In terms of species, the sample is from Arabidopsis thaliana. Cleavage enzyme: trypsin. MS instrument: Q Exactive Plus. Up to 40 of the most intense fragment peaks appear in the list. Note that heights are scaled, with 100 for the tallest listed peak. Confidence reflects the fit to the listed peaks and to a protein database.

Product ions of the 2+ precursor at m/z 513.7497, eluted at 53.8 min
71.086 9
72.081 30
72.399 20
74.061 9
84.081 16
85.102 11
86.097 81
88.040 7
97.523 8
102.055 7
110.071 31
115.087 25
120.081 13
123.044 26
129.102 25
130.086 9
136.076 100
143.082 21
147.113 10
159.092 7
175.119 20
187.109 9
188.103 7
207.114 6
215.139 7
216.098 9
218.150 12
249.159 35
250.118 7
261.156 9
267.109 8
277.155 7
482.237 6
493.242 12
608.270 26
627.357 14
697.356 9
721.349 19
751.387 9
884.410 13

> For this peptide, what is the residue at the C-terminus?
Lysine, K.

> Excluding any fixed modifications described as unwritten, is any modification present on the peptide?
No modification to report.

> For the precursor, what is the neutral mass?
The neutral mass is 1025.485 Da, from (m/z − 1.00728) × 2.

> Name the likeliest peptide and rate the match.
AAYIDTMNK, 99%

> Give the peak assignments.
147.113 is y1 +K; 261.156 is y2 +N; 493.242 is y4 +TM; 608.270 is y5 +D; 721.349 is y6 +I; 884.410 is y7 +Y; 143.082 is b2 +AA; 129.102 is y1-H2O; 130.086 is y1-NH3; 115.087 is a2; 249.159 is internal YI-CO; 277.155 is internal YI; 74.061 is immonium T; 84.081 is immonium K-NH3; 86.097 is immonium L/I; 88.040 is immonium D; 136.076 is immonium Y